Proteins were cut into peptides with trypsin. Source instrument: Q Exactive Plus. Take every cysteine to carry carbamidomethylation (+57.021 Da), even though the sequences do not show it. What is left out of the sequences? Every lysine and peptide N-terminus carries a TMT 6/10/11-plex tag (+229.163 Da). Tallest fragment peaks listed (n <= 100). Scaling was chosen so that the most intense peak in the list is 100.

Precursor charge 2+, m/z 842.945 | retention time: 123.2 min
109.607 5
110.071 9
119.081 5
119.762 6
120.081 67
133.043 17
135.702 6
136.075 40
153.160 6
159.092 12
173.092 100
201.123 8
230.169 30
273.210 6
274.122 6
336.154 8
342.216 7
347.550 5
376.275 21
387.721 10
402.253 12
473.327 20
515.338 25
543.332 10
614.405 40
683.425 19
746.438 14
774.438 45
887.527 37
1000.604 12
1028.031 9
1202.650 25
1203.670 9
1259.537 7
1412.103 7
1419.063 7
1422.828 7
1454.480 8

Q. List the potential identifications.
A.
1) ATLVCLISDFYPG (very strong, 99%)

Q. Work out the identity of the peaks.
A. 120.081 = imm. F, 133.043 = imm. C(cam), 136.075 = imm. Y, 173.092 = y2, 201.123 = int(IS), 230.169 = intact tag, 273.210 = a1, 274.122 = int(CL), 336.154 = y3, 402.253 = b2, 515.338 = b3, 614.405 = b4, 746.438 = a5, 774.438 = b5, 887.527 = b6, 1000.604 = b7, 1202.650 = b9

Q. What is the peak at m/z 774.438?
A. m/z 774.438 represents b5, namely the first 5 residues (ATLVC), charge 1+.

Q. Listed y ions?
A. y2 and y3.

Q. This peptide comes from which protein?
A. Ig-like domain-containing protein (A5PK72), residues 154 to 166 (not unique: other genes encoding it, 11).